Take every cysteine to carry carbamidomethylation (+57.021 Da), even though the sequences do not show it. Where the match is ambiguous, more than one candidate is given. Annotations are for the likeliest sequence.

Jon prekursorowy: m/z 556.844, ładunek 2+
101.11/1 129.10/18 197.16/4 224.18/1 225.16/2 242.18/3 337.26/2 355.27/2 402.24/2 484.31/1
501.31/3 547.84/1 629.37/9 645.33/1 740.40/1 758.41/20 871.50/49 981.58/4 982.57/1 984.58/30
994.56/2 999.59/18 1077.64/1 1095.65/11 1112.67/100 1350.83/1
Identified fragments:
402.24,y3
501.31,y4
629.37,y5
758.41,y6
871.50,y7
984.58,y8
242.18,b2
355.27,b3
484.31,b4
981.58,b8
740.40,y6-18
224.18,b2-18
225.16,b2-17
337.26,b3-18
101.11,a1
547.84,parent-18(2+)
1112.67,parent
Possible sequences:
* KLLEQVNRI, probability 99%
Formula: C49H89N15O14
Share of listed intensity explained: 80%
Bonds covered: 7 of 8
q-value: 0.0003
Source protein: Glypican-5 (GPC5, P78333)
Position in protein: 336-344
Precursor neutral mass: 1111.673 Da

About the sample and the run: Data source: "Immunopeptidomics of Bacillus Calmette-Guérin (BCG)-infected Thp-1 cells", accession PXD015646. Sample details: organism: Homo sapiens infected with Mycobacterium bovis BCG; strain: THP-1; material: macrophage-like cells (PMA-differentiated); treatment: infection with BCG-GFP; extract: HLA class I-bound peptides (W6/32 immunoprecipitation); fraction: pooled odd HPLC fractions. Protease: none. Run on Orbitrap Fusion Lumos.